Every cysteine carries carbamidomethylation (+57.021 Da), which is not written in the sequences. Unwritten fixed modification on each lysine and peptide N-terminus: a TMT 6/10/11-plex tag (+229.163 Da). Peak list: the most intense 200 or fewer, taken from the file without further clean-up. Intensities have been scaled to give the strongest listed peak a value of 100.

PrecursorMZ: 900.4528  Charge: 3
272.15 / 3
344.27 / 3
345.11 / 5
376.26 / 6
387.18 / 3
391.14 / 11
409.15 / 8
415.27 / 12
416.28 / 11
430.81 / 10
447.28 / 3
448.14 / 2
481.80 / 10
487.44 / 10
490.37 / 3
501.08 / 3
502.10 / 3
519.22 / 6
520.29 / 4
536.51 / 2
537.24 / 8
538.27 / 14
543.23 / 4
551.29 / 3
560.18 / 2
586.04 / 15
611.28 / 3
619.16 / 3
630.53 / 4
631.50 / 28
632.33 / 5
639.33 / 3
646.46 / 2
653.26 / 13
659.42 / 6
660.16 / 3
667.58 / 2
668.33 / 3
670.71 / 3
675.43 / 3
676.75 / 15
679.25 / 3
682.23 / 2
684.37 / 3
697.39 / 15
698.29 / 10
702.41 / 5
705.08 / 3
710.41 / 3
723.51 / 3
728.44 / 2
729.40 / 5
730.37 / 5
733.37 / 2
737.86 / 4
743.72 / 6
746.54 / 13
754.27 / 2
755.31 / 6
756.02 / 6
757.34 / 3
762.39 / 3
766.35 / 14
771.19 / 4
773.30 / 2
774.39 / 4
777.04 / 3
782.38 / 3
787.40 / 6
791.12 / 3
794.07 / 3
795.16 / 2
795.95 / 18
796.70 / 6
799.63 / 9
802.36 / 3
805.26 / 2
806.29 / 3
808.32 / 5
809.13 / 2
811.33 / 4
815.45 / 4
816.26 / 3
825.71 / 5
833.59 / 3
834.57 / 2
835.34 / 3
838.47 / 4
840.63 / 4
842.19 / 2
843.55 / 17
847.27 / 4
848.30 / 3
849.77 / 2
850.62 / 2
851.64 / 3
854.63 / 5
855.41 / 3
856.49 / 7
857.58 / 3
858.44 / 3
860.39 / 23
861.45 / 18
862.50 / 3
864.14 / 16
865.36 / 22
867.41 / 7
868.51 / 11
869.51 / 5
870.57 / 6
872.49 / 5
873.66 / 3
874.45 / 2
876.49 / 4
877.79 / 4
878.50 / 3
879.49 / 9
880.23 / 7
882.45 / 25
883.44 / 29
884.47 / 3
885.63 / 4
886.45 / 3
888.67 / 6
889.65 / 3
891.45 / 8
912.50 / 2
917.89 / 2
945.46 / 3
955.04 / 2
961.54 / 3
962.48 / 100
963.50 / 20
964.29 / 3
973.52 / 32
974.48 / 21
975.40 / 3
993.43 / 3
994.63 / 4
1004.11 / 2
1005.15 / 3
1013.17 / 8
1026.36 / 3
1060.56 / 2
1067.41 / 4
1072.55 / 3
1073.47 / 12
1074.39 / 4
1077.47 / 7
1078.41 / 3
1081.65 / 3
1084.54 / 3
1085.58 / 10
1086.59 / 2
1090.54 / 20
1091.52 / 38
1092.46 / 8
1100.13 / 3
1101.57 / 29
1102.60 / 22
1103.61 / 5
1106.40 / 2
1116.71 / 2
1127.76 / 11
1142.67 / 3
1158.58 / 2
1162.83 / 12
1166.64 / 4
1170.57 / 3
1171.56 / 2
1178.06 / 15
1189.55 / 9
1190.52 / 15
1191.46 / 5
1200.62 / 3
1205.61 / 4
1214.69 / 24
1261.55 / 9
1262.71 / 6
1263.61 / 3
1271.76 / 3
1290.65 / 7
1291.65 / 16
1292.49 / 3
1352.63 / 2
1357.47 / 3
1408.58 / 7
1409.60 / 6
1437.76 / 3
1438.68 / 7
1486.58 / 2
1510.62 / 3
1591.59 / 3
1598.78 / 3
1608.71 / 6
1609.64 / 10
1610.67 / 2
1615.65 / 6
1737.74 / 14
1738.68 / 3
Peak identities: {"272.15": "y2", "344.27": "b1", "387.18": "a2", "391.14": "y3-H2O", "409.15": "y3", "415.27": "b2", "481.80": "y8++", "487.44": "b7++", "538.27": "y4", "631.50": "b9++", "653.26": "y5", "697.39": "b5", "746.54": "b11-H2O++", "766.35": "y6", "795.95": "b12-H2O++", "860.39": "b6", "864.14": "y14++", "865.36": "y7", "962.48": "y8", "963.50": "y8 M+1", "973.52": "b7", "974.48": "b7 M+1", "1085.58": "y18-H2O++", "1091.52": "y9", "1092.46": "y9 M+1", "1101.57": "b8", "1102.60": "b8 M+1", "1190.52": "y10", "1191.46": "y10 M+1", "1214.69": "b19++", "1261.55": "b9", "1262.71": "b9 M+1", "1291.65": "y11", "1292.49": "y11 M+1", "1408.58": "b10", "1409.60": "b10 M+1", "1438.68": "y12", "1598.78": "y13", "1608.71": "b12", "1737.74": "b13", "1738.68": "b13 M+1"}
Candidates:
  NAPGQYIQCFTVQ[+0.9840]PVLDEHPR (prob. 60%)
  N[+0.9840]APGQYIQCFTVQPVLDEHPR (prob. 15%)
  NAPGQYIQ[+0.9840]CFTVQPVLDEHPR (prob. 15%)
Same sequence; the site is what is uncertain.
Taxon: Homo sapiens

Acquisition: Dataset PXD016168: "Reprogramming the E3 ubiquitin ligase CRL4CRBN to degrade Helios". organism=Homo sapiens. Digestion enzyme: trypsin. Run on Orbitrap Fusion Lumos, fragmented with CID. Low-resolution MS/MS; allow 0.5 m/z on fragment masses.